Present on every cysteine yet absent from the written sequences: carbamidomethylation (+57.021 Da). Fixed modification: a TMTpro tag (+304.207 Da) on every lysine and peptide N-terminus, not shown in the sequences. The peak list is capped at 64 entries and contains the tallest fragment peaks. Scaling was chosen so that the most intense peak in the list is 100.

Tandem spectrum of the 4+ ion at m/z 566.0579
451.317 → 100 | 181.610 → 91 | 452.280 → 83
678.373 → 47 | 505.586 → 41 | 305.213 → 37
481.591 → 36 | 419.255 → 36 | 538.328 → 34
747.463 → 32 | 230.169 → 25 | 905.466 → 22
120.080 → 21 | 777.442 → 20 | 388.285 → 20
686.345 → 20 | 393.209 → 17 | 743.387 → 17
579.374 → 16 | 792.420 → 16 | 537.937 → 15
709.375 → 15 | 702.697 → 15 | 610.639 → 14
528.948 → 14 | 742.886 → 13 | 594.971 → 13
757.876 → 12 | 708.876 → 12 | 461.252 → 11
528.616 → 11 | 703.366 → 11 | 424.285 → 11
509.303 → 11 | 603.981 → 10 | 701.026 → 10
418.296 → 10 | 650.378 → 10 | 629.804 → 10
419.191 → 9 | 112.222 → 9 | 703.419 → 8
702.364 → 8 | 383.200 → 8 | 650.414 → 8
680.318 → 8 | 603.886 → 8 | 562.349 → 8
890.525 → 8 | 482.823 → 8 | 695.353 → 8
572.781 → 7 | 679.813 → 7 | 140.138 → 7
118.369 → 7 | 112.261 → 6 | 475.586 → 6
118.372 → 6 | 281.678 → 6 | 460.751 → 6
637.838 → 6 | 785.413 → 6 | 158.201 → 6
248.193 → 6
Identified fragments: 120.080 Imm-F, 281.678 y2-NH3^2, 305.213 tag ion, 424.285 a1, 451.317 y1, 452.280 b1, 562.349 y2-NH3, 572.781 y7^2, 579.374 y2, 629.804 y8^2, 650.378 a3, 650.414 y3, 678.373 b3, 686.345 y9^2, 742.886 y10^2, 743.387 y10^2 iso1, 747.463 y4, 777.442 b4, 792.420 y11^2, 890.525 b5, 905.466 y13^2
ID: FPEVIINFPDPAQK and a calcium ion in place of two protons (+37.947 Da), position not fixed by the fragments (very likely)
Protein match: Vigilin (HDLBP, Q00341); Residues: 537-550; Organism: Homo sapiens; Measured neutral mass: 2260.202 Da

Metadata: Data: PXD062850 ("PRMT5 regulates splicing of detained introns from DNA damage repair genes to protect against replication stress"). The origin of the sample is Homo sapiens. Sample details: material: Merkel cell carcinoma cells. Protein digestion was performed with trypsin. Note that the data were acquired on Orbitrap Eclipse with HCD fragmentation.